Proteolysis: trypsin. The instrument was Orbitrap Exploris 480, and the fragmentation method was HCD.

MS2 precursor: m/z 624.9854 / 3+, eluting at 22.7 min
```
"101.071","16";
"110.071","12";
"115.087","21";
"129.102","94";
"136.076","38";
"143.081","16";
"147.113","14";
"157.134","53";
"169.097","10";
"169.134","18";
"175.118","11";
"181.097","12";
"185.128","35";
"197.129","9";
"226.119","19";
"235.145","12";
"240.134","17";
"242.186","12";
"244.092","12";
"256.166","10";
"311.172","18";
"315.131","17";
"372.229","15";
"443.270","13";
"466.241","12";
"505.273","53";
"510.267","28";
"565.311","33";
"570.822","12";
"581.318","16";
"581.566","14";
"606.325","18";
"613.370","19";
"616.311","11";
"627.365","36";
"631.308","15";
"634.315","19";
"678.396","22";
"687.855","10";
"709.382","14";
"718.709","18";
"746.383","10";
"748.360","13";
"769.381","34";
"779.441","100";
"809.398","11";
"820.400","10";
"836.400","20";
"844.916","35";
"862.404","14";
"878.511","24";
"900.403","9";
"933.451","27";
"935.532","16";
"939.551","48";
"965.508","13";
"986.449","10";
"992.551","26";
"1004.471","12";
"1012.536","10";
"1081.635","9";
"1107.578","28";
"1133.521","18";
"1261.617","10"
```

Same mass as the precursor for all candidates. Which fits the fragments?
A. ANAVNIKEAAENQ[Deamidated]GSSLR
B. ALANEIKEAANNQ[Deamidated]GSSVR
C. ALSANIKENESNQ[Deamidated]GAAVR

B, that is, ALANEIKEAANNQ[Deamidated]GSSVR. Matches among the b and y ions: 1 for A, 15 for B and 3 for C.

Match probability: 0.95
Assigned peaks: 175.118: y1+, 505.273: y5+, 634.315: y6+, 748.360: y7+, 862.404: y8+, 933.451: y9+, 1004.471: y10+, 1133.521: y11+, 1261.617: y12+, 631.308: y12++, 687.855: y13++, 809.398: y15++, 844.916: y16++, 185.128: b2+, 256.166: b3+, 616.311: y6-H2O+, 836.400: y16-NH3++, 1107.578: b11-H2O+, 157.134: a2+, 315.131: internal-ANE